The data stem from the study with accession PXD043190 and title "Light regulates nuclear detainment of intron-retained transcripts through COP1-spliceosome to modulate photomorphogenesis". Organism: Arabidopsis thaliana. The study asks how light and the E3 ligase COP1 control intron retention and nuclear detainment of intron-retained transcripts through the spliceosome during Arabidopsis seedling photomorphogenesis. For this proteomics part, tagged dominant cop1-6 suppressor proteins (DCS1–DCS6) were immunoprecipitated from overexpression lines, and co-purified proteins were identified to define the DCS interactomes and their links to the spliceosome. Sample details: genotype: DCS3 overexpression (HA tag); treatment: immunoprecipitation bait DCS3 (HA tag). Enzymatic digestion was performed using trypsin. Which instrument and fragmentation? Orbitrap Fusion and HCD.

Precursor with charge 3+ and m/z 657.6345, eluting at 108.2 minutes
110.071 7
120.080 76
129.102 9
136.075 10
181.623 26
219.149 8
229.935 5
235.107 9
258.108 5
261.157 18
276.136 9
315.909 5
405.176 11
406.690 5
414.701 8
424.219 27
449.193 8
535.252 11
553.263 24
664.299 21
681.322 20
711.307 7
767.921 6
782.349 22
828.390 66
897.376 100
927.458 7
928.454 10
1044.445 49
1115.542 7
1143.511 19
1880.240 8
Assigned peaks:
mz,ion
120.08,imm. F
129.10,y(1)-H2O
136.08,imm. Y
235.11,a(2)
258.11,internal QE
261.16,y(3)
276.14,internal FQ
405.18,internal FQE
414.70,y(7)^2+
424.22,y(4)
449.19,b(7)^2+
535.25,y(5)-H2O
553.26,y(5)
664.30,y(6)-NH3
681.32,y(6)
711.31,b(5)
782.35,b(6)
828.39,y(7)
897.38,b(7)
927.46,y(8)
1044.45,b(8)
1143.51,b(9)
Sequences that fit:
* DFREYADFVFQEYGGK: confident, 99%
PTMs: none
Chemical formula: C92H123N21O28
Calculated mass: 1969.8846 Da
Mass error: -1.5 ppm
Backbone bonds with an ion: 9 of 15
Residues the ladder does not order: D1-Y5, G14-K16